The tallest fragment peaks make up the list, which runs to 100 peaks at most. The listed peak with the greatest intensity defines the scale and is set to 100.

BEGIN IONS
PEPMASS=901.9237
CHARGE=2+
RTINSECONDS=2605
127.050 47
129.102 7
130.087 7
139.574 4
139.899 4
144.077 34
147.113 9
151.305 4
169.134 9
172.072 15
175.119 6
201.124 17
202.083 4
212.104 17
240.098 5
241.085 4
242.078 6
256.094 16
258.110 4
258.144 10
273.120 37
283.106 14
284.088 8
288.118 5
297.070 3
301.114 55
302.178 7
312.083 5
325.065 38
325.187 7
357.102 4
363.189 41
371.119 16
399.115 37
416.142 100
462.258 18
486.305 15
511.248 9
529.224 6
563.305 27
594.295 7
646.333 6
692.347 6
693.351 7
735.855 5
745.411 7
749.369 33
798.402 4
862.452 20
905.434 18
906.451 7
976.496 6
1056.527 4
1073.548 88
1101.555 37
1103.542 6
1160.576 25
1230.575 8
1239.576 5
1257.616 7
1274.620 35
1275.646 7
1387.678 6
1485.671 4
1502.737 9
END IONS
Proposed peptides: {"[+57.0215]-NEDINSPNLGETVSEK": "likely, 80%", "NE[+57.0215]DINSPNLGETVSEK": "long shot, 5%", "another sequence or form": "long shot, 15%"}
The fragments leave the site open.
Precursor neutral mass: 1801.833 Da
Labelled peaks under the best match:
147.113 → y1+
363.189 → y3+
462.258 → y4+
563.305 → y5+
692.347 → y6+
749.369 → y7+
862.452 → y8+
976.496 → y9+
1073.548 → y10+
1160.576 → y11+
1274.620 → y12+
1502.737 → y14+
172.072 → b1+
301.114 → b2+
416.142 → b3+
529.224 → b4+
129.102 → y1-H2O+
130.087 → y1-NH3+
258.144 → y2-H2O+
1056.527 → y10-NH3+
283.106 → b2-H2O+
284.088 → b2-NH3+
399.115 → b3-NH3+
144.077 → a1+
273.120 → a2+
201.124 → internal TV
202.083 → internal NS
212.104 → internal PN
288.118 → internal GET
325.187 → internal PNL
511.248 → internal PNLGE

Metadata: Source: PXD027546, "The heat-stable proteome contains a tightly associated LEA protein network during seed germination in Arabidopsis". Sample origin: Arabidopsis thaliana. Conditions of this sample: strain: Col-0; genotype: wild type; extract: heat-stable protein fraction. The protease here was trypsin. Fragmentation: HCD; instrument: Q Exactive HF.